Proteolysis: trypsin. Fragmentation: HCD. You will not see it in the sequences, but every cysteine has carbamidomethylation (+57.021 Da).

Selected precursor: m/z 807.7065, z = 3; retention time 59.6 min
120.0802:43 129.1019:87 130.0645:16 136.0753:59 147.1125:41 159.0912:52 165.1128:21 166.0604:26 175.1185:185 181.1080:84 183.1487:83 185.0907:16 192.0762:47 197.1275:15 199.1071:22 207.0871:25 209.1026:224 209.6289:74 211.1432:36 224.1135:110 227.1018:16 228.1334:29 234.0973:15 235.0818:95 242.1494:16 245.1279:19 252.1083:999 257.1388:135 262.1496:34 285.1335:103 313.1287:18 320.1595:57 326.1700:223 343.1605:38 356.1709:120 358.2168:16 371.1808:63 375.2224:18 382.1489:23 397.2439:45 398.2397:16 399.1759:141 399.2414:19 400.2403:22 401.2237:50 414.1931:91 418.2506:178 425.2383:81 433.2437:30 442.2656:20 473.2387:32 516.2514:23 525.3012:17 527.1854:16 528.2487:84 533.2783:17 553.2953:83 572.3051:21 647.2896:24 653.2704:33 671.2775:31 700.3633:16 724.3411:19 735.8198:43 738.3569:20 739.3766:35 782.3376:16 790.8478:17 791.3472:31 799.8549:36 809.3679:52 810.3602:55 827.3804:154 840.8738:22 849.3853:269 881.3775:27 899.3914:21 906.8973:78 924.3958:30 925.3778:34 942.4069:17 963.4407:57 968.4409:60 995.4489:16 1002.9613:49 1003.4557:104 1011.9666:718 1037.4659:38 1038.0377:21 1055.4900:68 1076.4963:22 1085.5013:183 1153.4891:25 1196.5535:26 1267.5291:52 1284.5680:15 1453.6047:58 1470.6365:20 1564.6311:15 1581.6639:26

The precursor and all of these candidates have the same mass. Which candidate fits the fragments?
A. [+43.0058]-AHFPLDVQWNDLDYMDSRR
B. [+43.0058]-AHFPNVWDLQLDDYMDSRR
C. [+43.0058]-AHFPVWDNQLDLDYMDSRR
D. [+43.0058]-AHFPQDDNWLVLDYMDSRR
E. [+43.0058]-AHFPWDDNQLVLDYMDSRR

[+43.0058]-AHFPLDVQWNDLDYMDSRR (A). Matched b and y ions stand at 21 for A, 12 for B, 14 for C, 15 for D and 15 for E.

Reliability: confident, 99%
Explained peaks:
ion	m/z
b2	252.1083
y16²⁺	1011.9666
y13²⁺	849.3853
internal PLD	326.1700
y1	175.1185
y17²⁺	1085.5013
y3	418.2506
y6	827.3804
b3	399.1759
internal HF-CO	257.1388
a2	224.1135
y16-NH3²⁺	1003.4557
internal HF	285.1335
y6²⁺	414.1931
y8²⁺	528.2487
internal PL-CO	183.1487
internal PLDVQ	553.2953
internal PLDV	425.2383
y14²⁺	906.8973
y3²⁺	209.6289
y8	1055.4900
a3	371.1808
imm Y	136.0753
y11-NH3	1453.6047
y15²⁺	963.4407
y6-NH3	810.3602
imm W	159.0912
y6-H2O	809.3679
y10-NH3	1267.5291
y3-NH3	401.2237
y16-H2O²⁺	1002.9613
y11²⁺	735.8198
imm F	120.0802
internal DVQ	343.1605
y12²⁺	799.8549
internal PL	211.1432
internal PLDVQW	739.3766
y7-NH3	925.3778
internal FPLD	473.2387
y12-H2O²⁺ M+1	791.3472
y7-H2O	924.3958
internal VQ	228.1334
y12-NH3	1581.6639
y9-NH3	1153.4891
y5-NH3	647.2896
y4-NH3	516.2514
y17-H2O²⁺	1076.4963
y3-H2O	400.2403
y13-NH3²⁺	840.8738
y11	1470.6365
b6	724.3411
internal FP	245.1279
y7	942.4069
y12-H2O²⁺	790.8478
y4	533.2783
y10	1284.5680
b2-H2O	234.0973